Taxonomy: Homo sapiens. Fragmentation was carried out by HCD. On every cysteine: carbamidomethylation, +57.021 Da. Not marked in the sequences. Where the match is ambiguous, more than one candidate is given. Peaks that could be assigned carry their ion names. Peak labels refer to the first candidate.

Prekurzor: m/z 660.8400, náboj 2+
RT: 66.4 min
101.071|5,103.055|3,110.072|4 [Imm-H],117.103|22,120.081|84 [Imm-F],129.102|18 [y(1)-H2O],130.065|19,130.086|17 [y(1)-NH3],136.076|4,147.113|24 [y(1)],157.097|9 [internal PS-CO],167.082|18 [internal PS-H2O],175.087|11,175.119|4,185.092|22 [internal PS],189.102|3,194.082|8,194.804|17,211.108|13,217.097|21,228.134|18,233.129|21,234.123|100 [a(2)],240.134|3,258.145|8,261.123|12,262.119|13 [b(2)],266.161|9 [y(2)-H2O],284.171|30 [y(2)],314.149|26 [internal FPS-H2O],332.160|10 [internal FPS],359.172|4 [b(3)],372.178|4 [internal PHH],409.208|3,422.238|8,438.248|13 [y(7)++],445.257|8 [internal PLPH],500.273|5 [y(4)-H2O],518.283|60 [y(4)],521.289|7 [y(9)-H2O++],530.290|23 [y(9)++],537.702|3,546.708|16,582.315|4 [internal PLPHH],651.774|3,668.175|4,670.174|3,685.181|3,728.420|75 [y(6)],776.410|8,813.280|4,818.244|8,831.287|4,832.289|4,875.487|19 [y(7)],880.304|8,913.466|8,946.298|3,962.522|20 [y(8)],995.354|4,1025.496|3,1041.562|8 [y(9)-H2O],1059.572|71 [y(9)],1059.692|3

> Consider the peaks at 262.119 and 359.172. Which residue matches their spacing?
Subtraction gives 97.053, which matches the residue mass of proline (P) (97.053).

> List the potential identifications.
  NFPSFPLPHHK - highly likely

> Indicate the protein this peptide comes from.
Histidine-rich glycoprotein (HRG, P04196), residues 476 to 486.